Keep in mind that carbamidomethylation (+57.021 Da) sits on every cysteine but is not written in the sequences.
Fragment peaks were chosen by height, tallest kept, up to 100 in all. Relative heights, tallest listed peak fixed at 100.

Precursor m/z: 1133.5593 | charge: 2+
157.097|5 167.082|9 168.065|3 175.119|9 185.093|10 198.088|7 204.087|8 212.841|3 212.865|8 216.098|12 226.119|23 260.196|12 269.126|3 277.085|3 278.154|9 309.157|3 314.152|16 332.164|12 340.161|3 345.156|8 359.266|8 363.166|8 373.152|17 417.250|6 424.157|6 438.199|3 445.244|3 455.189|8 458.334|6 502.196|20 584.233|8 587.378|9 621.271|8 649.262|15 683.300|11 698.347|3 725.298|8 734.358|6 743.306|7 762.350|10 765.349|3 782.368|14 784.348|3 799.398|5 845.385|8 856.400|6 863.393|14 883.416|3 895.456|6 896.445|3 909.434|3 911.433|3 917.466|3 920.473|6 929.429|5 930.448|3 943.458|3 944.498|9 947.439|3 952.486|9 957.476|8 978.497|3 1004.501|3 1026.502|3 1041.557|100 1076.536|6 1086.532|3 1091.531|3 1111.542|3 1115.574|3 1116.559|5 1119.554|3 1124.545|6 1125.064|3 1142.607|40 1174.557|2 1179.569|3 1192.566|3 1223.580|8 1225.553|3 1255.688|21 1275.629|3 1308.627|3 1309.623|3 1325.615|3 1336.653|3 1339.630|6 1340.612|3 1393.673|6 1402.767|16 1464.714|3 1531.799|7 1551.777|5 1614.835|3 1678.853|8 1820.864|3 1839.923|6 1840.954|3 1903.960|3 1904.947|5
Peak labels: 260.196 = y2 | 359.266 = y3 | 458.334 = y4 | 587.378 = y5 | 944.498 = y9 | 1041.557 = y10 | 1142.607 = y11 | 1255.688 = y12 | 1402.767 = y13 | 1531.799 = y14 | 1903.960 = y17 | 952.486 = y17^2 | 1076.536 = y19^2 | 216.098 = b2 | 363.166 = b3 | 1225.553 = b10 | 1614.835 = y15-CH4SO | 920.473 = y17-CH4SO^2 | 198.088 = b2-H2O | 345.156 = b3-H2O | 1124.545 = p-H2O^2 | 269.126 = int. PGN | 340.161 = int. PGNA | 373.152 = int. PQM(+15.99) | 424.157 = int. M(+15.99)EF | 455.189 = int. PGNAD | 502.196 = int. PQM(+15.99)E | 584.233 = int. PGNADE | 649.262 = int. PQM(+15.99)EF | 762.350 = int. PQM(+15.99)EFL
Peptide candidates:
#1 NTFPQM(+15.99)EFLTPGNADEVVLK (confidence 0.99)
Formula: C101H156N24O33S
Share of listed intensity explained: 51%
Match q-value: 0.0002

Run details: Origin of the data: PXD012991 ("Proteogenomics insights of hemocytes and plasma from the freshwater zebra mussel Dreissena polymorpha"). The sample originates from Dreissena polymorpha. enzyme=trypsin. Note that the instrument was Q Exactive.